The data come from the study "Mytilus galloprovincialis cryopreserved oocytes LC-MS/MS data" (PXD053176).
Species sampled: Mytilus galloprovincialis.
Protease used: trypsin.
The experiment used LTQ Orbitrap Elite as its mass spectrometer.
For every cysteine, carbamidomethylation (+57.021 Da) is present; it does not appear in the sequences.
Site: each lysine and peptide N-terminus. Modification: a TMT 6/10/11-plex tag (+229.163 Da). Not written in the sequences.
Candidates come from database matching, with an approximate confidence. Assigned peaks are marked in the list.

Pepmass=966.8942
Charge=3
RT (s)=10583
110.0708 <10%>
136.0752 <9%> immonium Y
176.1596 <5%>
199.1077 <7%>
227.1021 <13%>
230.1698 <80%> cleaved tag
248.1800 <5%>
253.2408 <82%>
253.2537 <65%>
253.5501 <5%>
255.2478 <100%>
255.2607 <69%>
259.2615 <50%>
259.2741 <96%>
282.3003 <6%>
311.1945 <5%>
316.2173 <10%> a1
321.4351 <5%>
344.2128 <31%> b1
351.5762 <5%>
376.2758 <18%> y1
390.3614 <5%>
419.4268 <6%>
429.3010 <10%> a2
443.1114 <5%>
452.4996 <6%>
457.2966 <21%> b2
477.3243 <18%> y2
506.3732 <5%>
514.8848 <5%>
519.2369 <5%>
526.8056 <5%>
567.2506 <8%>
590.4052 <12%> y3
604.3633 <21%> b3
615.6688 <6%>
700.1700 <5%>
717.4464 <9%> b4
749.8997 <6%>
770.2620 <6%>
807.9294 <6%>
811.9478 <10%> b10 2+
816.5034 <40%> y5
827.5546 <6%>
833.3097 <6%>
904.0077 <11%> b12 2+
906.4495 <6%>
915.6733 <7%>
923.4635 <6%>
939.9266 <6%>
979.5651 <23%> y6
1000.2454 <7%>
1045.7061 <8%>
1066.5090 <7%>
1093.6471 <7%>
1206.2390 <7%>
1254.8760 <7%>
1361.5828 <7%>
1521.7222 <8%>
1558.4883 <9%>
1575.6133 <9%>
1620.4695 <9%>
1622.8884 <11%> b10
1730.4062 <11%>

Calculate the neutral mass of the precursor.
Multiplying (m/z − 1.00728) by 3 gives a neutral mass of 2897.661 Da.

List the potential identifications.
1. NLFLGNFDKDALIYPELTK [near certain]